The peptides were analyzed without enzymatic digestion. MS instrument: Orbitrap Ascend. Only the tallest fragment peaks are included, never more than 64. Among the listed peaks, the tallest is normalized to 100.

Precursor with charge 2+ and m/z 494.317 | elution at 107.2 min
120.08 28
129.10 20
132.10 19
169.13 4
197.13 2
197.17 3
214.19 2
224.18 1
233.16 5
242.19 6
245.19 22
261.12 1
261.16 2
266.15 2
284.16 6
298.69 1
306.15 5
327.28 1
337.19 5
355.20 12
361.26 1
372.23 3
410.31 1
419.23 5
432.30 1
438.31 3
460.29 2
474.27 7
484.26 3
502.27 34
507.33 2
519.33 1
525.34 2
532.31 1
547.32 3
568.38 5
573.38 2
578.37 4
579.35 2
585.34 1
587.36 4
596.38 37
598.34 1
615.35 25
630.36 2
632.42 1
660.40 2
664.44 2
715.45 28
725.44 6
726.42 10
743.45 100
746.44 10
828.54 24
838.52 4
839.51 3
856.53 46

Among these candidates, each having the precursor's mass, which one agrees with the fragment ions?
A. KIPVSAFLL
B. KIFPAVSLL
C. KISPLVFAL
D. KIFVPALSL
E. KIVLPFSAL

Candidate A: KIPVSAFLL.

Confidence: 99%
What each peak is: 120.08 -> imm. F, 132.10 -> y1, 169.13 -> internal PV-CO, 197.13 -> internal PV, 214.19 -> a2, 224.18 -> b2-H2O, 233.16 -> internal FL-CO, 242.19 -> b2, 245.19 -> y2, 261.16 -> internal FL, 266.15 -> internal PVS-H2O, 284.16 -> internal PVS, 298.69 -> b6++, 306.15 -> internal SAF, 355.20 -> internal PVSA, 372.23 -> b7++, 410.31 -> a4, 419.23 -> internal SAFL, 438.31 -> b4, 502.27 -> internal PVSAF, 507.33 -> b5-H2O, 525.34 -> b5, 532.31 -> y5-H2O, 568.38 -> a6, 578.37 -> b6-H2O, 579.35 -> b6-NH3, 596.38 -> b6, 615.35 -> internal PVSAFL, 715.45 -> a7, 725.44 -> b7-H2O, 726.42 -> b7-NH3, 743.45 -> b7, 746.44 -> y7, 828.54 -> a8, 838.52 -> b8-H2O, 856.53 -> b8